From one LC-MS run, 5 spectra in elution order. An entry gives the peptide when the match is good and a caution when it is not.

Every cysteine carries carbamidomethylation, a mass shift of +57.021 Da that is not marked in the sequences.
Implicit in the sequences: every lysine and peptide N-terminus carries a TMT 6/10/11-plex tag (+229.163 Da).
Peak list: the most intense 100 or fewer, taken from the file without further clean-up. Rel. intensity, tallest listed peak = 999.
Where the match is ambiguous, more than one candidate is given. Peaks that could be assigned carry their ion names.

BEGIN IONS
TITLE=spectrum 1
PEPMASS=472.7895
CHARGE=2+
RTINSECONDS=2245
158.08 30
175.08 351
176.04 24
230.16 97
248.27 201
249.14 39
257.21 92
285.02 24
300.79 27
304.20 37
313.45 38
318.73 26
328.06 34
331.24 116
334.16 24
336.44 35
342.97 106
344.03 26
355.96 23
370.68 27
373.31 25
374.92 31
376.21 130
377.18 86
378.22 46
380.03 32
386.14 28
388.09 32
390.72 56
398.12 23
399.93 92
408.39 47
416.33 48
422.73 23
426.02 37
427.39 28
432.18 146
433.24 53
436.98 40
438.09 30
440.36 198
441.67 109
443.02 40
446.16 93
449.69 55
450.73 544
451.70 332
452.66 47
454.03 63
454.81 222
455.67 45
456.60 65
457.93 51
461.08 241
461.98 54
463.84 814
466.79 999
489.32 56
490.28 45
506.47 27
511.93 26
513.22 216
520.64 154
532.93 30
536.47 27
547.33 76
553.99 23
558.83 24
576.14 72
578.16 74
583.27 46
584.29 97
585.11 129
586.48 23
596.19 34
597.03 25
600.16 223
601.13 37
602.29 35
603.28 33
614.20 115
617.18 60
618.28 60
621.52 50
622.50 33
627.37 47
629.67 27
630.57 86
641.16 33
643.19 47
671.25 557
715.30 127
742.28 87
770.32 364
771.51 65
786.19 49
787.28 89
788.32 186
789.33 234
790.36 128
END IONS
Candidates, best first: none found

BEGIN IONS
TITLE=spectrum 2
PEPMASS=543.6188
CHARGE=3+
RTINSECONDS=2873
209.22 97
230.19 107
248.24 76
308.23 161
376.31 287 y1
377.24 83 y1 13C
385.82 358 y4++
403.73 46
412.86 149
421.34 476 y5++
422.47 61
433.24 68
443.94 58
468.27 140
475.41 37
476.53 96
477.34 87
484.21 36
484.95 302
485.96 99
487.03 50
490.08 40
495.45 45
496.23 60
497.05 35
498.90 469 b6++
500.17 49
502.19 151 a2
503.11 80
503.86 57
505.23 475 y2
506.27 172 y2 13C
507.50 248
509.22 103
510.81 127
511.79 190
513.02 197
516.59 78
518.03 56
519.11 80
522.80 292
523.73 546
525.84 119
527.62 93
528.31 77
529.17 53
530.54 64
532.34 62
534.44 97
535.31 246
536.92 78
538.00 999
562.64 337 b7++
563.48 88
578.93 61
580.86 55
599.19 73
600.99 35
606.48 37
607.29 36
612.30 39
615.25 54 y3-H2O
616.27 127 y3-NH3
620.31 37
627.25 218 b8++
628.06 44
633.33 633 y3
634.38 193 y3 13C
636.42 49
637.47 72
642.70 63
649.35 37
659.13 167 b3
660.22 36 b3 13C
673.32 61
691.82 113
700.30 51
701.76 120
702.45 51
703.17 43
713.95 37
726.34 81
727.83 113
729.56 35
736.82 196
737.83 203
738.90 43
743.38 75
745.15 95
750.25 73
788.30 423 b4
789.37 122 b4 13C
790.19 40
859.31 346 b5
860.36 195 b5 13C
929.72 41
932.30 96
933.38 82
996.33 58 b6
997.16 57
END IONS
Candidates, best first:
1. WNEEAHQEK, 0.95
Molecular formula: C66[13C]8H111N17[15N]2O22
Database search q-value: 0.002
Protein: VLRF1 domain-containing protein (PAPYR_9063, A0ABQ8UBW7)
Position in protein: 194-202
Taxon: Paratrimastix pyriformis

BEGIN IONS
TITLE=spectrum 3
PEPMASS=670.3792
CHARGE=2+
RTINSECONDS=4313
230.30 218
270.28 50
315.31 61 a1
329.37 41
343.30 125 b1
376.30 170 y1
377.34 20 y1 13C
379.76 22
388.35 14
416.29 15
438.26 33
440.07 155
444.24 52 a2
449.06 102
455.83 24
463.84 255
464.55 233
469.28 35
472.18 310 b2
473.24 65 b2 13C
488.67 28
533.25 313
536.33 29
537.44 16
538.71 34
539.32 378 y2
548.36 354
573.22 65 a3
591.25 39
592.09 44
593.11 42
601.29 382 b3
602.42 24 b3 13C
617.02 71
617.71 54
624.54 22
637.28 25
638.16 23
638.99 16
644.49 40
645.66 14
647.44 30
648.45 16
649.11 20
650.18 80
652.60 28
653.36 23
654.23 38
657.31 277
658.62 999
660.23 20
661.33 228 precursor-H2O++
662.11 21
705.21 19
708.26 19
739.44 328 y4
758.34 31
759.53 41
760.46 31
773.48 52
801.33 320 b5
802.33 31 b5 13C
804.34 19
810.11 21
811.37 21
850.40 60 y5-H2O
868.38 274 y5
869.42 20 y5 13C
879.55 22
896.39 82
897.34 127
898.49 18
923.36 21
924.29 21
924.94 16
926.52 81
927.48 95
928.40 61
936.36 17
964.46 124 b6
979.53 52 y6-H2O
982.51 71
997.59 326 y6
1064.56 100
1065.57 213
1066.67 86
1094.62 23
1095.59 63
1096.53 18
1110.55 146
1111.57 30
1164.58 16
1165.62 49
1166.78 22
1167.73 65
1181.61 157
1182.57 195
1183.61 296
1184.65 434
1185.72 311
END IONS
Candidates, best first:
1. LEEAEYK, 0.50

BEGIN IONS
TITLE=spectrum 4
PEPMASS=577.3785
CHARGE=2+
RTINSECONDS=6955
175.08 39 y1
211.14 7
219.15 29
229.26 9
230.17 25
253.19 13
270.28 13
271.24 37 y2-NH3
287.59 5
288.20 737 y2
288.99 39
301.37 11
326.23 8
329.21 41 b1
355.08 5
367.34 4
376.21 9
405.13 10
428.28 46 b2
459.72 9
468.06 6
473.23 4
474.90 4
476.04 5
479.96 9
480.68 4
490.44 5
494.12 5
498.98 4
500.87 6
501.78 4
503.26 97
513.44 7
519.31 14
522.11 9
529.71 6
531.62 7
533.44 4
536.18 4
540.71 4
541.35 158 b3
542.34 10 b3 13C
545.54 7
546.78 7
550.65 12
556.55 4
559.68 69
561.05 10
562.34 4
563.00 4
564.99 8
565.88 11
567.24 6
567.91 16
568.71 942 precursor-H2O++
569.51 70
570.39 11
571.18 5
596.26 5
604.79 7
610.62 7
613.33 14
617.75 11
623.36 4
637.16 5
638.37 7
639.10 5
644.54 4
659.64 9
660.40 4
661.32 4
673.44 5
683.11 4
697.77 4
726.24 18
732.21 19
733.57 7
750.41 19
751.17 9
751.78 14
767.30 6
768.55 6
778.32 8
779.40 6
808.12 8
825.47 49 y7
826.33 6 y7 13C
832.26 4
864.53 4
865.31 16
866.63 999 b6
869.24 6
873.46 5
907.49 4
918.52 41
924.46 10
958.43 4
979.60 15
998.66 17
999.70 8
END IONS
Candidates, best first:
1. VVLVEPLR, 0.50

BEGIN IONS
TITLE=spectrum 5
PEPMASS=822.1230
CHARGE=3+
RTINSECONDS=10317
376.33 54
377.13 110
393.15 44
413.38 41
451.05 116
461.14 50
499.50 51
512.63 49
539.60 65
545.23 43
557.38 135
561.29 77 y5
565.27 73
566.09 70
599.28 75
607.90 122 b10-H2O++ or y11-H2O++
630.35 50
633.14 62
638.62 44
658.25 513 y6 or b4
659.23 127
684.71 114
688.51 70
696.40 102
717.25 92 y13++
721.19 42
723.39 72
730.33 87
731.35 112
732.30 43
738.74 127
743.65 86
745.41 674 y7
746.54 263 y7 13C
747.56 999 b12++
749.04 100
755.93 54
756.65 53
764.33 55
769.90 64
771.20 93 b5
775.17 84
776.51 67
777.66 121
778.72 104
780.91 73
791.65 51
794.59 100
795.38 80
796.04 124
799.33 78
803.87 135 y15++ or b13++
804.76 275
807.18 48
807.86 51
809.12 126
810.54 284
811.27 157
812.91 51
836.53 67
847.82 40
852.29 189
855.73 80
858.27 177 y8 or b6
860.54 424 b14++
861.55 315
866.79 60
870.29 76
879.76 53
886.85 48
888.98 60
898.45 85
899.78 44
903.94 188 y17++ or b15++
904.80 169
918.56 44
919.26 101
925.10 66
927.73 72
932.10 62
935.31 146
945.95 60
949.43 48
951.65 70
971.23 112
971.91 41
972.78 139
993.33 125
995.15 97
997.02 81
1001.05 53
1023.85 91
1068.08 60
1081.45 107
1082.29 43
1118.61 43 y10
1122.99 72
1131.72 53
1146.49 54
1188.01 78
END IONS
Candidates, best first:
1. LVESLSSSVTNFLLSPSADLR, 0.70

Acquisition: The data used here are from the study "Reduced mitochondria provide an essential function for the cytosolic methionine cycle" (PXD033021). Source species: Paratrimastix pyriformis. The sample: material: cells; tmt channels: differential centrifugation subcellular fractions (LOPIT). Digestion enzyme: trypsin. Precursors were fragmented using CID; instrument: Orbitrap Fusion. The fragment scans are low resolution (about ±0.5 m/z).